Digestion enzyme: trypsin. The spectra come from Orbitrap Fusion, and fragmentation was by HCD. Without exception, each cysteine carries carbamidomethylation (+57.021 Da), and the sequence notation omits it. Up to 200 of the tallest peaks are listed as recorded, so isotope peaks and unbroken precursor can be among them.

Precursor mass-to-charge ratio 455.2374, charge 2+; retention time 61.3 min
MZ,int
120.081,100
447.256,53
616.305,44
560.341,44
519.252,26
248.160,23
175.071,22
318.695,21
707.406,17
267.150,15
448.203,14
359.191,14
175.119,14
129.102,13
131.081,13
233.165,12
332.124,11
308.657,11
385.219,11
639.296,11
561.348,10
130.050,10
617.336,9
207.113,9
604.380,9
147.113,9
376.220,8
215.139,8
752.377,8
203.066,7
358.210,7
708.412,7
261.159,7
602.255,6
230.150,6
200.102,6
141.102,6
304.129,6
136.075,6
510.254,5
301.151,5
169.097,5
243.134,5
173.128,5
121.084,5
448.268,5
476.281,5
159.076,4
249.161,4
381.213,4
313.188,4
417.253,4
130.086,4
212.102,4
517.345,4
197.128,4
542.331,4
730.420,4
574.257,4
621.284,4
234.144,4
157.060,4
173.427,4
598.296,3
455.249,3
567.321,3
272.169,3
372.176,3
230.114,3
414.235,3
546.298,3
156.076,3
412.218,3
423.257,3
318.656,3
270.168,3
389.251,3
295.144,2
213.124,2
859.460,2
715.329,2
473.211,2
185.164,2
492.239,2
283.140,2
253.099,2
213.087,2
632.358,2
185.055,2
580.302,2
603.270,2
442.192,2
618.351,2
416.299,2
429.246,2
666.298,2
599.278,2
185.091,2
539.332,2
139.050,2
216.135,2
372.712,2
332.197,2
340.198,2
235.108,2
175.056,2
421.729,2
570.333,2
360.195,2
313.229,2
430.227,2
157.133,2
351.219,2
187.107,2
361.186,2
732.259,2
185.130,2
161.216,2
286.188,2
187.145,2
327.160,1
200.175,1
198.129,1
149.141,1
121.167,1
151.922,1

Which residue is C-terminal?
Lysine (K).

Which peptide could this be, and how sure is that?
DSFLAQTK, 99%

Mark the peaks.
120.081 [immonium F]; 121.084 [immonium F iso1]; 129.102 [y1-18]; 130.086 [y1-17]; 147.113 [y1]; 157.133 [int LA-28]; 175.071 [a2]; 185.055 [b2-18]; 185.130 [int LA]; 200.102 [int AQ]; 203.066 [b2]; 207.113 [int SF-28]; 212.102 [int QT-18]; 230.114 [int QT]; 230.150 [y2-18]; 233.165 [int FL-28]; 235.108 [int SF]; 248.160 [y2]; 249.161 [y2 iso1]; 261.159 [int FL]; 283.140 [int AQT-18]; 301.151 [int AQT]; 313.188 [int LAQ]; 332.124 [b3-18]; 332.197 [int FLA]; 358.210 [y3-18]; 359.191 [y3-17]; 360.195 [y3-17 iso1]; 376.220 [y3]; 414.235 [int LAQT]; 429.246 [y4-18]; 430.227 [y4-17]; 447.256 [y4]; 542.331 [y5-18]; 560.341 [y5]; 561.348 [y5 iso1]; 707.406 [y6]; 708.412 [y6 iso1]

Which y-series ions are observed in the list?
y1, y2, y3, y4, y5 and y6.

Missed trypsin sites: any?
None.

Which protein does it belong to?
Telomere-associated protein RIF1 (RIF1, Q5UIP0), residues 1007 to 1014.